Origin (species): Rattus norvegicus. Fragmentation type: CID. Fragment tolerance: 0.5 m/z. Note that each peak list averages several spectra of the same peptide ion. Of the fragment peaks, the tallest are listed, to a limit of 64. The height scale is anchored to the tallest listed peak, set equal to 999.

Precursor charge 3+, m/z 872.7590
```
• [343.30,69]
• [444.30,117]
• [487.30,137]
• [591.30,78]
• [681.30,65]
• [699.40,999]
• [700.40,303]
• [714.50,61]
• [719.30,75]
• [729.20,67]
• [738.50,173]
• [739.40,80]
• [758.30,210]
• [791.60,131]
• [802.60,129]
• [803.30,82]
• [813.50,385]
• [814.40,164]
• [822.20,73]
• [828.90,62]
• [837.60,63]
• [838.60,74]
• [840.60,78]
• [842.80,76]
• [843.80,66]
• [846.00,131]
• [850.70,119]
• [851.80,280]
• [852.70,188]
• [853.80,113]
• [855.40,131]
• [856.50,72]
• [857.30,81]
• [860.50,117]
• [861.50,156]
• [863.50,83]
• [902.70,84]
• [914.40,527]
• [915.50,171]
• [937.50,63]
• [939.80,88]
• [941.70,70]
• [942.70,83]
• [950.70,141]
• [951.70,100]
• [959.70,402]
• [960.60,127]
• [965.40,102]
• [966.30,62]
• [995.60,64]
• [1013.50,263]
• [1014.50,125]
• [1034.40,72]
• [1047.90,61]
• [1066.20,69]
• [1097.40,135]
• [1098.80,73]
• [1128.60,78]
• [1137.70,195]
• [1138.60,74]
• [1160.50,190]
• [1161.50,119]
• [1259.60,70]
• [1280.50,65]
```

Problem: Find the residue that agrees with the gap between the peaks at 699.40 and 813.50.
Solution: For a gap of 114.10, the match is asparagine (N), with residue mass 114.04.

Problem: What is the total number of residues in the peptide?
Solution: Its length is 23 residues.

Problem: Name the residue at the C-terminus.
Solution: The residue is arginine (R).

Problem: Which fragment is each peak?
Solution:
m/z 343.30: y3
m/z 487.30: y5
m/z 699.40: y7
m/z 813.50: y8
m/z 914.40: y9
m/z 1160.50: y11
m/z 1259.60: y12
m/z 939.80: y17(2+)
m/z 591.30: b5
m/z 738.50: b6
m/z 729.20: b12(2+)
m/z 802.60: b13(2+)
m/z 851.80: b14(2+)
m/z 902.70: b15(2+)
m/z 959.70: b16(2+)
m/z 1137.70: b20(2+)
m/z 681.30: y7-H2O
m/z 995.60: y10-H2O
m/z 965.40: b8-NH3
m/z 950.70: b16-H2O(2+)
m/z 1128.60: b20-H2O(2+)
m/z 1013.50: y10 or y18(2+)
m/z 1097.40: b9 or y20(2+)
m/z 700.40: y7 iso1
m/z 739.40: b6 iso1
m/z 814.40: y8 iso1
m/z 915.50: y9 iso1
m/z 966.30: b8-NH3 iso1

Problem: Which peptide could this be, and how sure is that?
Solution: FFKPAM[+15.9949]PFDLM[+15.9949]VFVTNPDGSPAR
Chance of being right: 99%

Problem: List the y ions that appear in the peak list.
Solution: y3, y5, y7, y8, y9, y11, y12 and y17.

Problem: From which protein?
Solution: Complement C3 (C3, P01026), residues 363 to 385.

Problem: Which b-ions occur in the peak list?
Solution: b5, b6, b12, b13, b14, b15, b16 and b20.